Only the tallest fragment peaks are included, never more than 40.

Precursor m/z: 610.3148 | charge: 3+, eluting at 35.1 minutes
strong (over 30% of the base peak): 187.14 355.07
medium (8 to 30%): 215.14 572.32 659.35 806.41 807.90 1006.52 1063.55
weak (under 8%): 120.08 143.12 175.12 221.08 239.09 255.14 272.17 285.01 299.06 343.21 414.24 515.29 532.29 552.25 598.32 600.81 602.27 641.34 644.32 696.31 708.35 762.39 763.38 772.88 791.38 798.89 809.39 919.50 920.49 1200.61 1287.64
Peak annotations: y1 175.12; y2 272.17; y3 343.21; y4 414.24; y5 515.29; y6 572.32; y7 659.35; y8 806.41; y9 919.50; y10 1006.52; y11 1063.55; y11^2 532.29; y12 1200.61; y12^2 600.81; y13 1287.64; y13^2 644.32; y17^2 807.90; b2 215.14; b15^2 708.35; y2-NH3 255.14; y7-H2O 641.34; y16-H2O^2 763.38; y17-H2O^2 798.89; a2 187.14; imm F 120.08
Assignment: TLAGAQSHGSIFSGTAAPR
Chance of being right: 0.99
Elemental formula: C78H125N25O26 | Theoretical neutral mass: 1827.9228 Da | Precursor error: -0.1 ppm | Source protein: Neurogenic differentiation factor 1 (NEUROD1, Q13562) | Protein positions: 307-325 | Protein's organism: Homo sapiens | Measured neutral mass: 1827.923 Da | Order taken from the database: T1-L2, A3-Q6

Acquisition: Sample species: Homo sapiens. Fragmentation: HCD.